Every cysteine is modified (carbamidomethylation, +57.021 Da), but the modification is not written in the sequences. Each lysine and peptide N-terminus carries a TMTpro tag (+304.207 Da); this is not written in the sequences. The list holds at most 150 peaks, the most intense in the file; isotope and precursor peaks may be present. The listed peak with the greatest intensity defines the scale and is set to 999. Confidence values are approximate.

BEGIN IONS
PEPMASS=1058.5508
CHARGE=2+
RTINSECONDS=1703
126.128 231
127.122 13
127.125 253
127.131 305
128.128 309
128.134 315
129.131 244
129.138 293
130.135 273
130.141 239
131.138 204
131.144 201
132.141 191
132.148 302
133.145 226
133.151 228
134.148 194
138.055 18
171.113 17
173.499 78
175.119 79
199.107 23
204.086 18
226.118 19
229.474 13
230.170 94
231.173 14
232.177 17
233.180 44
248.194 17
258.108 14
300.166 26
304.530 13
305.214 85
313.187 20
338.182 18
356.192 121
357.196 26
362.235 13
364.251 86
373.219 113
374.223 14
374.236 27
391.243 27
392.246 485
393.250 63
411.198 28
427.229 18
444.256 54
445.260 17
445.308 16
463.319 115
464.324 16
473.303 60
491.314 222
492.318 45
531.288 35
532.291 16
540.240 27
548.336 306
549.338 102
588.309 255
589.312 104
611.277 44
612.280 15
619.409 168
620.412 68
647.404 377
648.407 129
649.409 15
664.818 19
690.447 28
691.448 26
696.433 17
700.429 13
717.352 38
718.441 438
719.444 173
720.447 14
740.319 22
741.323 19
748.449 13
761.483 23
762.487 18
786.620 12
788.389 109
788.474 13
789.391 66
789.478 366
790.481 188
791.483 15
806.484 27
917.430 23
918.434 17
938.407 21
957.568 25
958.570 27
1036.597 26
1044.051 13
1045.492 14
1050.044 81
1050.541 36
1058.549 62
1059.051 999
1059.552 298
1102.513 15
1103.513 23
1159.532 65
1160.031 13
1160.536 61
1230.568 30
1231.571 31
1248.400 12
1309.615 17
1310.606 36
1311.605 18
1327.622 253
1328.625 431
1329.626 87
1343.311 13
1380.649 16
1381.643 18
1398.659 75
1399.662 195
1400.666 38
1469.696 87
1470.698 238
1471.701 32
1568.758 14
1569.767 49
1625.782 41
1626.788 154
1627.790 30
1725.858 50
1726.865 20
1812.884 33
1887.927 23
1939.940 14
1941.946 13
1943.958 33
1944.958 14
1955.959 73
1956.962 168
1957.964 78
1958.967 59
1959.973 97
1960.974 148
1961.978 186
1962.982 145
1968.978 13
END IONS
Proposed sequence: SVGVAAPAGGQEAEGSAPTR
Conf.: near certain
Modified residues: only the fixed ones; Precursor mass error: -0.5 ppm; Bonds covered: 18 of 19; Protein: Megakaryocyte-associated tyrosine-protein kinase (Matk, P41243); Order not fixed by the main ion series: P18-T19
Labelled peaks: 126.128 reporter, 127.122 reporter, 127.125 reporter, 127.131 reporter, 128.128 reporter, 128.134 reporter, 129.131 reporter, 129.138 reporter, 130.135 reporter, 130.141 reporter, 131.138 reporter, 131.144 reporter, 132.141 reporter, 132.148 reporter, 133.145 reporter, 133.151 reporter, 134.148 reporter, 171.113 int. VA, 175.119 y1, 199.107 int. PT, 226.118 int. PAG, 258.108 int. QE, 305.214 cleaved tag, 356.192 y3-NH3, 357.196 y3-NH3 isotope, 364.251 a1, 373.219 y3, 374.223 y3 isotope, 392.246 b1, 393.250 b1 isotope, 411.198 int. PAGGQ, 427.229 y4-NH3, 444.256 y4, 445.260 y4 isotope, 463.319 a2, 464.324 a2 isotope, 473.303 b2-H2O, 491.314 b2, 492.318 b2 isotope, 531.288 y5, 532.291 y5 isotope, 540.240 int. PAGGQE, 548.336 b3, 549.338 b3 isotope, 588.309 y6, 589.312 y6 isotope, 619.409 a4, 620.412 a4 isotope, 647.404 b4, 648.407 b4 isotope, 649.409 b4 2nd isotope, 690.447 a5, 691.448 a5 isotope, 700.429 b5-H2O, 717.352 y7, 718.441 b5, 719.444 b5 isotope, 720.447 b5 2nd isotope, 761.483 a6, 762.487 a6 isotope, 788.389 y8, 789.391 y8 isotope, 789.478 b6, 790.481 b6 isotope, 791.483 b6 2nd isotope, 917.430 y9, 918.434 y9 isotope, 957.568 b8, 958.570 b8 isotope, 1045.492 y10, 1050.044 parent-NH3^2+, 1050.541 parent-NH3^2+ isotope, 1058.549 parent^2+, 1102.513 y11, 1159.532 y12, 1160.536 y12 isotope, 1230.568 y13, 1231.571 y13 isotope, 1309.615 y14-H2O, 1310.606 y14-NH3, 1311.605 y14-NH3 isotope, 1327.622 y14, 1380.649 y15-H2O, 1381.643 y15-NH3, 1398.659 y15, 1469.696 y16, 1568.758 y17, 1625.782 y18, 1725.858 b17-H2O, 1726.865 b17-H2O isotope

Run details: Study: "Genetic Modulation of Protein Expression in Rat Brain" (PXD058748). Source organism: Rattus norvegicus. The sample: material: whole brain. Digestion: trypsin. Note that the data were acquired on Orbitrap Fusion with HCD fragmentation.